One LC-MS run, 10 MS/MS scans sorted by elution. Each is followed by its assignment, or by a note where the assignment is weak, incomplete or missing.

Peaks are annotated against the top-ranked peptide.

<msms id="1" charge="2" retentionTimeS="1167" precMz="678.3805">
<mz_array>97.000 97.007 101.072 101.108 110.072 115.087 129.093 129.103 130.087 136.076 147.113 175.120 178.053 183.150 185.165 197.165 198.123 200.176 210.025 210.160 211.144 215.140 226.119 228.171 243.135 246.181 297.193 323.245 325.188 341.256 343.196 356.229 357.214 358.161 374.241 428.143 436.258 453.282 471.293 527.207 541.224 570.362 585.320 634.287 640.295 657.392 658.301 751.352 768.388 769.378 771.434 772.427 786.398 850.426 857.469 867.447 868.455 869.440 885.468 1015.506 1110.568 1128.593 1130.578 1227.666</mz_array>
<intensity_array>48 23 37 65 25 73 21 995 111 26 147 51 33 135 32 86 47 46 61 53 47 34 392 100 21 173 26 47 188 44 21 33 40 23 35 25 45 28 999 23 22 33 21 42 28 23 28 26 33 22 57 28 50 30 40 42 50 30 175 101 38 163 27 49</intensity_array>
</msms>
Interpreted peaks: [(101.072, "Imm-Q"), (101.108, "a1"), (129.103, "y1-H2O"), (130.087, "y1-NH3"), (147.113, "y1"), (198.123, "int PQ-CO"), (200.176, "a2"), (210.160, "b2-H2O"), (211.144, "b2-NH3"), (215.140, "int LE-CO"), (226.119, "int PQ"), (228.171, "b2"), (243.135, "int LE"), (246.181, "y2"), (323.245, "b3-H2O"), (325.188, "int VPQ"), (341.256, "b3"), (356.229, "y3-H2O"), (357.214, "y3-NH3"), (358.161, "int LED"), (374.241, "y3"), (453.282, "y4-H2O"), (471.293, "y4"), (570.362, "y5"), (585.320, "b5"), (657.392, "y6"), (768.388, "b7-H2O"), (769.378, "b7-NH3"), (771.434, "y7"), (786.398, "b7"), (857.469, "a8"), (869.440, "y8-NH3"), (885.468, "b8"), (1015.506, "y9"), (1128.593, "y10"), (1227.666, "y11")]
Top candidate: KVLEDNSVPQVK (secure)
Mass error: +0.6 ppm | Intensity explained: 80% | Backbone bonds with an ion: 10 of 11 | Cleavage: one end was not made by the enzyme

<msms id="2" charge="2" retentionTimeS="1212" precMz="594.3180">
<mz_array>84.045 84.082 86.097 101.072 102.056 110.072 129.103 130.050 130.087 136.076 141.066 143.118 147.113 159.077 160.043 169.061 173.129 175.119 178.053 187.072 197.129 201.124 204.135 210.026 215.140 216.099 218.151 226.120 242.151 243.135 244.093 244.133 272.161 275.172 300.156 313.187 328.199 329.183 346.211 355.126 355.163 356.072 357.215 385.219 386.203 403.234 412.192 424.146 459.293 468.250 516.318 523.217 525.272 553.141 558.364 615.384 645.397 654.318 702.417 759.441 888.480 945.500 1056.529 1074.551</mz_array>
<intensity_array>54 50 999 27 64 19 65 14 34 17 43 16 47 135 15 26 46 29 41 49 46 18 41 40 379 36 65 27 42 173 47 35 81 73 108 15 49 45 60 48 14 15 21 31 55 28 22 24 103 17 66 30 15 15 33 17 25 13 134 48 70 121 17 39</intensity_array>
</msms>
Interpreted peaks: [(84.045, "Imm-E-H2O"), (84.082, "Imm-K-NH3"), (86.097, "Imm-L/I"), (101.072, "Imm-Q"), (102.056, "Imm-E"), (129.103, "y1-H2O"), (130.087, "y1-NH3"), (147.113, "y1"), (159.077, "int EG-CO"), (169.061, "int EG-H2O"), (187.072, "int EG"), (201.124, "y2-NH3"), (215.140, "a2"), (216.099, "int GE[+57.0215]-CO"), (218.151, "y2"), (242.151, "int LQ"), (243.135, "b2"), (244.093, "int GE[+57.0215]"), (272.161, "a3"), (300.156, "b3"), (313.187, "int LQA"), (328.199, "y3-H2O"), (329.183, "y3-NH3"), (346.211, "y3"), (357.215, "int GSVL"), (459.293, "y4"), (558.364, "y5"), (645.397, "y6"), (702.417, "y7"), (888.480, "y8"), (945.500, "y9"), (1056.529, "y10-H2O"), (1074.551, "y10")]
Top candidate: IEGE[+57.0215]GSVLQAK (favoured)

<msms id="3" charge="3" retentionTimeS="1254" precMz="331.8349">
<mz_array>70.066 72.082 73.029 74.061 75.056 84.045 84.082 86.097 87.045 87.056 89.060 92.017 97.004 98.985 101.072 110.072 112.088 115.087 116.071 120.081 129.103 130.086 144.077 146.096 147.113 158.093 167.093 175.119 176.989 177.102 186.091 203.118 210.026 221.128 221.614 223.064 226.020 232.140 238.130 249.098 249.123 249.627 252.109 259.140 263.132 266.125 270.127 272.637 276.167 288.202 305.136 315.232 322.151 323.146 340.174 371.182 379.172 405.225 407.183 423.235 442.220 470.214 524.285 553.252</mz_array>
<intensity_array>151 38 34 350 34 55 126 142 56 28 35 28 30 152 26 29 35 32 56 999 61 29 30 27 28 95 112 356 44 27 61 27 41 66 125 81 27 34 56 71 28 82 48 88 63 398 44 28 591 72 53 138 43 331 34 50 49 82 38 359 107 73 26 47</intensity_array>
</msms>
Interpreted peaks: [(74.061, "Imm-T"), (110.072, "Imm-H"), (112.088, "Imm-R-NH3"), (120.081, "Imm-F"), (158.093, "y1-NH3"), (175.119, "y1"), (203.118, "y3-H2O^2+"), (221.128, "int FT-CO"), (238.130, "a2"), (249.123, "int FT"), (252.109, "int H[+57.0215]G"), (259.140, "y2-NH3"), (266.125, "b2"), (276.167, "y2"), (305.136, "b3-H2O"), (323.146, "b3"), (405.225, "y3-H2O"), (423.235, "y3"), (442.220, "a4"), (470.214, "b4"), (524.285, "y4"), (553.252, "b5-H2O")]
Top candidate: AH[+57.0215]GFTFTR (uncertain); alternatively [+57.0215]-AHGFTFTR (outside chance)

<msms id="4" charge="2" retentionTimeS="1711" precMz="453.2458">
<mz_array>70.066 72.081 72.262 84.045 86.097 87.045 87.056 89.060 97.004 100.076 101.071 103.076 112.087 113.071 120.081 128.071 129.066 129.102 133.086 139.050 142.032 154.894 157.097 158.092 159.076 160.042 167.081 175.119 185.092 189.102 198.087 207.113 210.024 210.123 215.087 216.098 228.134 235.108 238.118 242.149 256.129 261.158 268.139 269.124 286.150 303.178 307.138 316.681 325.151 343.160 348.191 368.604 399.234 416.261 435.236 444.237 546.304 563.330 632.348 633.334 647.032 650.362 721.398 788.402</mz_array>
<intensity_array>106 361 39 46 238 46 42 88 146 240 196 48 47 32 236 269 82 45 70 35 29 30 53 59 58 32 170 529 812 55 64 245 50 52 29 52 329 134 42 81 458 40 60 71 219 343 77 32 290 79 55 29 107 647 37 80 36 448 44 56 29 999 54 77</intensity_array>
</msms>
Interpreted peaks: [(72.081, "Imm-V"), (84.045, "Imm-Q-NH3"), (86.097, "Imm-L/I"), (100.076, "a1"), (101.071, "Imm-Q"), (112.087, "Imm-R-NH3"), (120.081, "Imm-F"), (128.071, "b1"), (129.066, "int GA"), (157.097, "a2"), (158.092, "y1-NH3"), (159.076, "int AS"), (167.081, "b2-H2O"), (175.119, "y1"), (185.092, "b2"), (198.087, "int GAS-H2O"), (207.113, "int SF-CO"), (216.098, "int GAS"), (228.134, "a3"), (235.108, "int SF"), (238.118, "b3-H2O"), (242.149, "int LQ"), (256.129, "b3"), (261.158, "int FL"), (286.150, "y2-NH3"), (303.178, "y2"), (316.681, "y5-H2O^2+"), (325.151, "b4-H2O"), (343.160, "b4"), (348.191, "int SFL"), (399.234, "y3-NH3"), (416.261, "y3"), (444.237, "p-H2O^2+"), (546.304, "y4-NH3"), (563.330, "y4"), (632.348, "y5-H2O"), (633.334, "y5-NH3"), (650.362, "y5"), (721.398, "y6")]
Top candidate: [+27.9949]-VGASFLQR (probable)
Mass error: +0.4 ppm | Intensity explained: 86% | Backbone bonds with an ion: 7 of 7

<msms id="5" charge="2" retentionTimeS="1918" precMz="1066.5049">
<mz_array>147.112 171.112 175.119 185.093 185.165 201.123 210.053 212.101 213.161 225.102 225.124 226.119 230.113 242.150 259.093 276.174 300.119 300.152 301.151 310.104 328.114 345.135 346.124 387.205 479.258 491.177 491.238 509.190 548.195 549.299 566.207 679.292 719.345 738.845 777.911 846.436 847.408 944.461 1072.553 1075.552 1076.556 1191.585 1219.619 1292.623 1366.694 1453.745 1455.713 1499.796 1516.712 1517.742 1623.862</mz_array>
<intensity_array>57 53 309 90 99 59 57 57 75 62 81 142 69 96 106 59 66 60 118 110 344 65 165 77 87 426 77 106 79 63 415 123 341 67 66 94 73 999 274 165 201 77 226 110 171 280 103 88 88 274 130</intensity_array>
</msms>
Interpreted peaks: [(171.112, "int GL"), (175.119, "y1"), (201.123, "int LS"), (226.119, "int PQ"), (259.093, "b2"), (328.114, "b3-H2O"), (346.124, "b3"), (491.177, "b4-H2O"), (509.190, "b4"), (548.195, "b5-H2O"), (566.207, "b5"), (679.292, "b6"), (719.345, "y6"), (847.408, "y7"), (944.461, "y8"), (1072.553, "y9"), (1219.619, "y10"), (1366.694, "y11"), (1453.745, "y12")]
Top candidate: [+27.9949]-ETSYGLSFFKPQPGNFER (probable)
Mass error: -2.7 ppm | Intensity explained: 61% | Backbone bonds with an ion: 12 of 17

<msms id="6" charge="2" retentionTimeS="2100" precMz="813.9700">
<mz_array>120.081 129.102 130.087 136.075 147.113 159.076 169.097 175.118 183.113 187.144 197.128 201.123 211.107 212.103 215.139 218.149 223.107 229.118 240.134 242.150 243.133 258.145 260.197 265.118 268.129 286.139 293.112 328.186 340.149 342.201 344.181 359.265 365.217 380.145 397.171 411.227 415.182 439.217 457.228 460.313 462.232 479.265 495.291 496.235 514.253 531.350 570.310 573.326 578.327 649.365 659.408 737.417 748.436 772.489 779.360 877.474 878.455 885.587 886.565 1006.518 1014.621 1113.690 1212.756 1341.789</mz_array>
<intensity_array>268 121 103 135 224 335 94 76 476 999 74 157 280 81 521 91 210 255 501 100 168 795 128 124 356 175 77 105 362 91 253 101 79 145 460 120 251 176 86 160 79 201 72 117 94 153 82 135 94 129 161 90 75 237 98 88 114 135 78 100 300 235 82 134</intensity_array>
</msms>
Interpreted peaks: [(129.102, "y1-H2O"), (130.087, "y1-NH3"), (147.113, "y1"), (159.076, "a1"), (258.145, "a2"), (260.197, "y2"), (268.129, "b2-H2O"), (286.139, "b2"), (328.186, "int VEV"), (342.201, "int VEI"), (359.265, "y3"), (397.171, "b3-H2O"), (415.182, "b3"), (457.228, "int EVVE"), (460.313, "y4"), (496.235, "b4-H2O"), (514.253, "b4"), (531.350, "y5"), (659.408, "y6"), (772.489, "y7"), (1014.621, "y9"), (1113.690, "y10"), (1212.756, "y11"), (1341.789, "y12")]
Top candidate: E[+57.0215]VEVVEIIQATVIK (uncertain); alternatively EVE[+57.0215]VVEIIQATVIK (outside chance)

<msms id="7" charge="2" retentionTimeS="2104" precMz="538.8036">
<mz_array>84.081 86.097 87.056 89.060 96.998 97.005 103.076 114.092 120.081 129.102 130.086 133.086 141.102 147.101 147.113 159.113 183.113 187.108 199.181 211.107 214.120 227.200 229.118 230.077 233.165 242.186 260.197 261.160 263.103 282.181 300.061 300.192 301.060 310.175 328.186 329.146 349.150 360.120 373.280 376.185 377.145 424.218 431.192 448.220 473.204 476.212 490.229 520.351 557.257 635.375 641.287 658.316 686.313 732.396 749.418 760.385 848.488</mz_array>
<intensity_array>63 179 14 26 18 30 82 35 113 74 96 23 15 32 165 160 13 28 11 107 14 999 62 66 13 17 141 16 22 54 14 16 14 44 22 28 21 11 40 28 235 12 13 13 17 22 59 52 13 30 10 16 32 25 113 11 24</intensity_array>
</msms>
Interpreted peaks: [(84.081, "Imm-K-NH3"), (86.097, "Imm-L/I"), (87.056, "Imm-N"), (114.092, "a1"), (120.081, "Imm-F"), (129.102, "y1-H2O"), (130.086, "y1-NH3"), (147.113, "y1"), (211.107, "b2-H2O"), (229.118, "b2"), (242.186, "y2-H2O"), (260.197, "y2"), (300.192, "a3"), (310.175, "b3-H2O"), (328.186, "b3"), (329.146, "int VND"), (373.280, "y3"), (376.185, "int DFI"), (377.145, "int NDF"), (424.218, "b4-H2O"), (476.212, "int VNDF"), (490.229, "int NDFI"), (520.351, "y4"), (557.257, "b5"), (635.375, "y5"), (686.313, "b6-H2O"), (732.396, "y6-NH3"), (749.418, "y6"), (848.488, "y7")]
Top candidate: [+27.9949]-ISVNDFIIK (favoured); alternatively IS[+27.9949]VNDFIIK (outside chance)

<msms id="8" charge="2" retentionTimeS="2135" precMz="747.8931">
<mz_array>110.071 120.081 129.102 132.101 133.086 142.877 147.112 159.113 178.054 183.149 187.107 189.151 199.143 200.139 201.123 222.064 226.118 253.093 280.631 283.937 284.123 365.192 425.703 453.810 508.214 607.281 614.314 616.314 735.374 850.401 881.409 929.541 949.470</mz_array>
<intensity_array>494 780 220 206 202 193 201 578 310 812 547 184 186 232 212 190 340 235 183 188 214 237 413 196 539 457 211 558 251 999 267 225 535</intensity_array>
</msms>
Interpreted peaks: no ion series assigned
Top candidate: no peptide assigned

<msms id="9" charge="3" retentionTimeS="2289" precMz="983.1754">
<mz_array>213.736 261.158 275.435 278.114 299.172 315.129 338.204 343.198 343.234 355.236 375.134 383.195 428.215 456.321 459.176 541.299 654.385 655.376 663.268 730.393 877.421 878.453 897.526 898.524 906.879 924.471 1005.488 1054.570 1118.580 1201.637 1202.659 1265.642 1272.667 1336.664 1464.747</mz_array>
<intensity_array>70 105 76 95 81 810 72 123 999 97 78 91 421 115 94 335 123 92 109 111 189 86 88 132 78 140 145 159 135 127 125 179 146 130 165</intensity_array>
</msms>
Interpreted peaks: [(299.172, "int AVQ"), (315.129, "b3"), (343.198, "int AASL"), (343.234, "y3"), (355.236, "int QIL"), (428.215, "b4"), (456.321, "y4"), (541.299, "b5"), (654.385, "b6"), (730.393, "y6"), (877.421, "y7"), (1005.488, "y8"), (1054.570, "y9-CH4SO"), (1118.580, "y9"), (1201.637, "y10-CH4SO"), (1265.642, "y10"), (1336.664, "y11"), (1464.747, "y12")]
Top candidate: GEQILLSDNAASLAVQAFLQM[+15.9949]C[+57.0215]NLPVK at M+1 (secure)
Intensity explained: 73% | Backbone bonds with an ion: 13 of 26

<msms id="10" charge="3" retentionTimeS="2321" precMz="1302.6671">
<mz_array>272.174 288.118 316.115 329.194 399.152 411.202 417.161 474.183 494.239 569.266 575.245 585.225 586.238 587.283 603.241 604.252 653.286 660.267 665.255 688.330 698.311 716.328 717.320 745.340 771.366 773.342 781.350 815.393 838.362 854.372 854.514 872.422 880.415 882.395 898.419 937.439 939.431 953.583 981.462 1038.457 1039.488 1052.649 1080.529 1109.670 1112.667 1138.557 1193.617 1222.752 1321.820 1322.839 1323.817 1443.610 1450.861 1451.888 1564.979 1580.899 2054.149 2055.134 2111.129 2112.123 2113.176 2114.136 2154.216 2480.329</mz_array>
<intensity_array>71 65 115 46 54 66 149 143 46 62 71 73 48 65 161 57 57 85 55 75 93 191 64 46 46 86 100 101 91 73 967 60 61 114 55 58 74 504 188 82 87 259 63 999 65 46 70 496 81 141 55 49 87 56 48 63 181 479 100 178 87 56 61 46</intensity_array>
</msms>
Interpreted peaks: no ion series assigned
Top candidate: unknown

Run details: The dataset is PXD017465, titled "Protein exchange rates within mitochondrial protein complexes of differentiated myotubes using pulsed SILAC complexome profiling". The sample is from Mus musculus. Differentiated mouse C2C12 myotubes were pulse-labelled with heavy SILAC amino acids for 6 or 7 hours. Mitochondrial complexes were separated by blue native PAGE and the gel was cut into 48 slices, to measure protein exchange rates within mitochondrial complexes. Recorded for this sample: strain: C2C12; material: differentiated myotubes, mitochondrial fraction; treatment: pulsed SILAC heavy arginine and lysine; time: 7 hours labelling. Proteins were subjected to digestion with trypsin. Fragment spectra were generated by HCD and measured on Q Exactive.